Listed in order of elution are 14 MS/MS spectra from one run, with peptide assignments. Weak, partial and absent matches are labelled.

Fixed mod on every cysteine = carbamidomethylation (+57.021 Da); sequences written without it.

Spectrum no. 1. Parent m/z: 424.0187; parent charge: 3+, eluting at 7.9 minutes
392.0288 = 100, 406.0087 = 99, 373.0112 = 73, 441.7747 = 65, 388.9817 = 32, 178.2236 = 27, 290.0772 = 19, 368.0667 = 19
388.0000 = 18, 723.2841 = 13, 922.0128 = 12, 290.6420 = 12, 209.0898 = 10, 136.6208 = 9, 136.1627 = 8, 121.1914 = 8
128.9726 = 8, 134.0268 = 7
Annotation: -
Top candidate: no confident match
Measured neutral mass: 1269.034 Da

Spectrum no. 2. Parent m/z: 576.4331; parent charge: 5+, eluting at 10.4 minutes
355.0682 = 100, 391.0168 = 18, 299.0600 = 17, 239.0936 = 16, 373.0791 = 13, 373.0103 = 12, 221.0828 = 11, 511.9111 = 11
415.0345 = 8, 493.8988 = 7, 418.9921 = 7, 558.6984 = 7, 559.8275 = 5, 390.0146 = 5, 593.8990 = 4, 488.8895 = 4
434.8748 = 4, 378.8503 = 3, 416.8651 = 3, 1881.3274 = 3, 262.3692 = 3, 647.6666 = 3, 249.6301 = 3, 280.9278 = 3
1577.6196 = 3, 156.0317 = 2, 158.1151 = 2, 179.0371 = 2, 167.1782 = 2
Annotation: -
Top candidate: unassigned
Measured neutral mass: 2877.129 Da

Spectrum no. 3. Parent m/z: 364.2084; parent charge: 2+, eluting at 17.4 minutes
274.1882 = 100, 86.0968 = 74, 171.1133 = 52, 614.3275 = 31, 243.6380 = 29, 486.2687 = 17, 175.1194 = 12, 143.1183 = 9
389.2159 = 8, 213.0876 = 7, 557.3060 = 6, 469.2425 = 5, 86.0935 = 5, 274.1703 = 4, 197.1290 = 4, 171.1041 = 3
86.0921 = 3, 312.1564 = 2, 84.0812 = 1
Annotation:
- 86.0968: Imm-L/I
- 143.1183: a2
- 171.1133: b2
- 175.1194: y1
- 213.0876: internal PD
- 243.6380: y4++
- 274.1882: y2
- 312.1564: internal PDV
- 389.2159: y3
- 469.2425: y4-NH3
- 486.2687: y4
- 557.3060: y5
- 614.3275: y6
Top candidate: LGAPDVR (very likely)
Precursor error: -0.3 ppm | Measured neutral mass: 726.402 Da

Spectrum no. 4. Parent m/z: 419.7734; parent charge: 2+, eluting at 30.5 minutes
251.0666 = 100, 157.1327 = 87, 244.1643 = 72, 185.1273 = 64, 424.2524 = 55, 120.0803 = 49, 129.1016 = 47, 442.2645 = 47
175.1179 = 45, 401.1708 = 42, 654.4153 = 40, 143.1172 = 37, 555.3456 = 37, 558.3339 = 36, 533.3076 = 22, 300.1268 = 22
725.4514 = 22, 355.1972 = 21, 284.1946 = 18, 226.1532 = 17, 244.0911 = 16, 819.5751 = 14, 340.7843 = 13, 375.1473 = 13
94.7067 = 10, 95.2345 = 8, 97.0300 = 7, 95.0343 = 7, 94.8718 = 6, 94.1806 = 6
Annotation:
- 129.1016: y1-H2O
- 157.1327: a2
- 185.1273: b2
- 226.1532: y2-H2O
- 244.1643: y2
- 284.1946: b3
- 424.2524: y4-H2O
- 442.2645: y4
- 555.3456: y5
- 654.4153: y6
- 725.4514: y7
Top candidate: LAVLPTPK (very likely)
Precursor error: -0.2 ppm | Measured neutral mass: 837.532 Da

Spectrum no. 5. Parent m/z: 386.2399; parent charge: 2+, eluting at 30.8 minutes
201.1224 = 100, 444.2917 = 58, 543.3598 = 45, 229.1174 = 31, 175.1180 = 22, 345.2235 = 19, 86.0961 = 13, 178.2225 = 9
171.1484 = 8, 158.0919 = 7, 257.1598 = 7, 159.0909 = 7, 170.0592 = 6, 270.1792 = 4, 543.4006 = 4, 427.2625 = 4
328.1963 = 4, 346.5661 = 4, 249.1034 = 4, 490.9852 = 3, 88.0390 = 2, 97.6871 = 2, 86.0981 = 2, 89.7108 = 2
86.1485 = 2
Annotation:
- 86.0961: Imm-L/I
- 88.0390: a1
- 158.0919: y1-NH3
- 175.1180: y1
- 201.1224: a2
- 229.1174: b2
- 257.1598: y2-NH3
- 270.1792: internal VVA
- 328.1963: y3-NH3
- 345.2235: y3
- 444.2917: y4
- 543.3598: y5
Top candidate: DLVVAVR (likely)
Measured neutral mass: 770.465 Da

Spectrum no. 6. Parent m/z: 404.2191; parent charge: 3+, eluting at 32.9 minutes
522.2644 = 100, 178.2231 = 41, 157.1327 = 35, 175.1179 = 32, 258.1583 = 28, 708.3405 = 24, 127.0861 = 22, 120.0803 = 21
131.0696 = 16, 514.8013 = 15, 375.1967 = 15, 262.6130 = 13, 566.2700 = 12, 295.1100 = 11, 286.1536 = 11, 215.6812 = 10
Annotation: -
Top candidate: no peptide assigned
Measured neutral mass: 1209.635 Da

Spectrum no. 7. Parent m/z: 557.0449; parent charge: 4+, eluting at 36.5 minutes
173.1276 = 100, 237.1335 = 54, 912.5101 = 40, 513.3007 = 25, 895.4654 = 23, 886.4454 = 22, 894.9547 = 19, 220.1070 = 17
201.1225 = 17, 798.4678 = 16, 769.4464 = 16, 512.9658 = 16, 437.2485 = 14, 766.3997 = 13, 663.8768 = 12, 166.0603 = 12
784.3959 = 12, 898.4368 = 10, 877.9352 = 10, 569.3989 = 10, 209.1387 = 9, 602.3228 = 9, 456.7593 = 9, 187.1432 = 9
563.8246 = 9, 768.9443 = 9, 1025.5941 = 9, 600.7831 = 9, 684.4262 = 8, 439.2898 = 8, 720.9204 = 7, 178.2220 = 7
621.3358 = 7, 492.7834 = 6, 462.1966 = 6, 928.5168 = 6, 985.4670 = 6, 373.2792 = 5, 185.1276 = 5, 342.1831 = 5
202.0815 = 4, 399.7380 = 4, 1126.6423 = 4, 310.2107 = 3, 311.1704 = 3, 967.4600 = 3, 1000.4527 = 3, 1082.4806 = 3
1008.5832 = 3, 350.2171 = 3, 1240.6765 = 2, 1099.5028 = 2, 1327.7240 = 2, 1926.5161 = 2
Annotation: -
Top candidate: unidentified
Measured neutral mass: 2224.150 Da

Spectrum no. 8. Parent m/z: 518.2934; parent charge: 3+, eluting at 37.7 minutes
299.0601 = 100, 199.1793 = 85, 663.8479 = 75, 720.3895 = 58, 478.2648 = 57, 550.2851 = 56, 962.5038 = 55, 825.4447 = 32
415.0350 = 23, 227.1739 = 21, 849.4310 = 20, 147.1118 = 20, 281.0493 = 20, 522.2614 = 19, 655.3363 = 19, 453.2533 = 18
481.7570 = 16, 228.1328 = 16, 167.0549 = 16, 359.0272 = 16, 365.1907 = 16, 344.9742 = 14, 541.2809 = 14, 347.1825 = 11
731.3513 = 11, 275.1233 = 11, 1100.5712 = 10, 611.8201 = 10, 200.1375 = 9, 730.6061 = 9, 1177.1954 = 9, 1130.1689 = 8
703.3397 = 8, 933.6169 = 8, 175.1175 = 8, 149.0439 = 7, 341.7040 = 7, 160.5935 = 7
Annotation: -
Top candidate: no peptide assigned
Measured neutral mass: 1551.858 Da

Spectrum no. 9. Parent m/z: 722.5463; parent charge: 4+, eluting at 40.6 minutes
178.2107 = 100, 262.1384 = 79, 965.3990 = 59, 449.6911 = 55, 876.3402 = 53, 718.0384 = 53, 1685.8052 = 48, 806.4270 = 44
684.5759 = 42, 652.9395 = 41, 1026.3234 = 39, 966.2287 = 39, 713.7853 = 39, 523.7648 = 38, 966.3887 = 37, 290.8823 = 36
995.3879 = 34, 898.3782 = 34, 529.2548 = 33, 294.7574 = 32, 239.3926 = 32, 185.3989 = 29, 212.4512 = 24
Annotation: -
Top candidate: no peptide assigned
Measured neutral mass: 2886.156 Da

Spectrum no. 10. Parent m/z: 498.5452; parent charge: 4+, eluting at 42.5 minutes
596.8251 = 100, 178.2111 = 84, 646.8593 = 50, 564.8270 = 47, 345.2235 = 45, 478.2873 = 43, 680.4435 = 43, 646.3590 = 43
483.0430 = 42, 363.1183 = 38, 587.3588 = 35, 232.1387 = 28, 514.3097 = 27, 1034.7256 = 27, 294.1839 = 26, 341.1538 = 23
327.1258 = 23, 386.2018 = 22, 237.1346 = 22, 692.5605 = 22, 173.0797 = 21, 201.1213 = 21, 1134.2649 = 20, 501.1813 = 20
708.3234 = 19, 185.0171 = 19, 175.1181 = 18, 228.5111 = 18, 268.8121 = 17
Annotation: -
Top candidate: unknown
Measured neutral mass: 1990.152 Da

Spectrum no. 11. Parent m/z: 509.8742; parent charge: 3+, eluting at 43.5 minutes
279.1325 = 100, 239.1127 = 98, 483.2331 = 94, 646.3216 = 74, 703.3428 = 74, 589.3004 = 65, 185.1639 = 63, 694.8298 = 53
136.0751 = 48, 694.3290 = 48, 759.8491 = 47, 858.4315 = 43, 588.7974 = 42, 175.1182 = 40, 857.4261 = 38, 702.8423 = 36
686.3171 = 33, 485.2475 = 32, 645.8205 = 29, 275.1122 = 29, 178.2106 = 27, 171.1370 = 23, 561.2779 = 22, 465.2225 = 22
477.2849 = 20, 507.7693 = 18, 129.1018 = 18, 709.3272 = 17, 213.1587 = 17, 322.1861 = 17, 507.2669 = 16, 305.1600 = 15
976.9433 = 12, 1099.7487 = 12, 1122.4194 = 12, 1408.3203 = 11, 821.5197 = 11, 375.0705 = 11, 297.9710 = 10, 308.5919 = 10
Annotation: -
Top candidate: unidentified
Measured neutral mass: 1526.601 Da

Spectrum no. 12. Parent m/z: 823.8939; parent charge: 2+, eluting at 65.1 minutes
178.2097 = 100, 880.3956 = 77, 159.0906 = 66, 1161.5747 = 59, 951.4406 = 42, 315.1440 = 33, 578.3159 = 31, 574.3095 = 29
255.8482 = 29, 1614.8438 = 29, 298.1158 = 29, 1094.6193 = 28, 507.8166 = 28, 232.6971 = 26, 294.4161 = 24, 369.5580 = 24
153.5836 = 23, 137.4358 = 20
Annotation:
- 159.0906: Imm-W
- 298.1158: b2-NH3
- 315.1440: b2
- 880.3956: y7
- 951.4406: y8
- 1161.5747: y10
Top candidate: WQGNPIAPWDMFGK (very likely)
Precursor error: +1.3 ppm | Taxon: Mycolicibacterium smegmatis | Measured neutral mass: 1645.773 Da

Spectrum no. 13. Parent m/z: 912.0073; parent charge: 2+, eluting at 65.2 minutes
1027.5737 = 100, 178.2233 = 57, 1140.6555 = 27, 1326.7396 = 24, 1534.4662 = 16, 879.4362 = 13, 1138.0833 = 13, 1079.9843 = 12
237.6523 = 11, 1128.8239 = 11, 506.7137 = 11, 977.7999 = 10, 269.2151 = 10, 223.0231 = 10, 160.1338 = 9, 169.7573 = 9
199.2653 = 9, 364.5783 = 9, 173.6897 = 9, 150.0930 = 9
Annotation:
- 1027.5737: y9
- 1140.6555: y10
- 1326.7396: y11
Top candidate: TGAGPIWIPDESIVVIR (toss-up)
Measured neutral mass: 1822.000 Da

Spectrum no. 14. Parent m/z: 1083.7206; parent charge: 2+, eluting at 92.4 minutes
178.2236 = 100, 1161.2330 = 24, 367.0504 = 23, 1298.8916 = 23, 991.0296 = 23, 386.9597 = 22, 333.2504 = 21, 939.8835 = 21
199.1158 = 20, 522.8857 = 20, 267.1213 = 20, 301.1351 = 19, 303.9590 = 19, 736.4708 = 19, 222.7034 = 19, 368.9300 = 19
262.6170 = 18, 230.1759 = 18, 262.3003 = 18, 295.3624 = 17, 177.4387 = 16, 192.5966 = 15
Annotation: -
Top candidate: unidentified
Measured neutral mass: 2165.427 Da

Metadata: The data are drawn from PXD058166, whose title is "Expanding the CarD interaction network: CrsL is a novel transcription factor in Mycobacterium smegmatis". Source species: Mycolicibacterium smegmatis. Experimental condition: material: cells; genotype: CarD-FLAG; treatment: anhydrotetracycline induction; dose: 1 ng/mL anhydrotetracycline; time: stationary phase (24 h); medium: Middlebrook 7H9 with 0.2% glycerol and 0.05% Tween 80; extract: anti-FLAG immunoprecipitation eluate. Digestion enzyme: trypsin. Precursors were fragmented using HCD; instrument: Orbitrap Fusion Lumos.